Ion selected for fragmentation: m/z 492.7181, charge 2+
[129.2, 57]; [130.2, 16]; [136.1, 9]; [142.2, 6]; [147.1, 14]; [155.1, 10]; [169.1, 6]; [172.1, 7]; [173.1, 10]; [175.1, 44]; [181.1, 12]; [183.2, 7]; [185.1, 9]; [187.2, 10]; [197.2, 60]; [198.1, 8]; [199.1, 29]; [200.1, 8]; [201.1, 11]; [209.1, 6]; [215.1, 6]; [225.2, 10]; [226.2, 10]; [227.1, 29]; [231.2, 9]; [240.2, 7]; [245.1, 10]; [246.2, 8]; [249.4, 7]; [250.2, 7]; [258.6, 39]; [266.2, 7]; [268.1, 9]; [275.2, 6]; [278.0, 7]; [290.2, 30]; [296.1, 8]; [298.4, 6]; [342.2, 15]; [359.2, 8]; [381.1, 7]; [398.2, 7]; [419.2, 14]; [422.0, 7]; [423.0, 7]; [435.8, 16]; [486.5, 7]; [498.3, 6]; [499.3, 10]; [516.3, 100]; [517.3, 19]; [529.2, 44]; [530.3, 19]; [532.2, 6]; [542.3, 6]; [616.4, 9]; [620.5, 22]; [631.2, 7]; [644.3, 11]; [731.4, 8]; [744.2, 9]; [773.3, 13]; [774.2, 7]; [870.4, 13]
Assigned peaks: 516.3 is y4, 197.2 is a2, 175.1 is y1, 258.6 is y4^2, 290.2 is y2, 517.3 is y4 isotope, 419.2 is y3, 499.3 is y4-NH3, 225.2 is b2, 631.2 is y5, 498.3 is y4-H2O
Interpretation: [-18.0106]-EIEDPEDR
Estimated probability: 0.99
Modifications: dehydration on the N-terminus
Formula: C40H61N11O18
Calculated mass: 983.4196 Da
Share of listed intensity explained: 36%
Bonds covered: 6 of 7
Order taken from the database: E1-I2

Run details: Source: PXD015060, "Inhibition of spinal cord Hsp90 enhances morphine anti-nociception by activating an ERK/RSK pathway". The sample under study is from Mus musculus. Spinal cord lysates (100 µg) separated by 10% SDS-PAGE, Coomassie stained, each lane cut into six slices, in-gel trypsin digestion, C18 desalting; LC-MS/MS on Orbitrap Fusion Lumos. These spectra were measured on Orbitrap Fusion Lumos. MS2 resolution: low (0.5 m/z tolerance).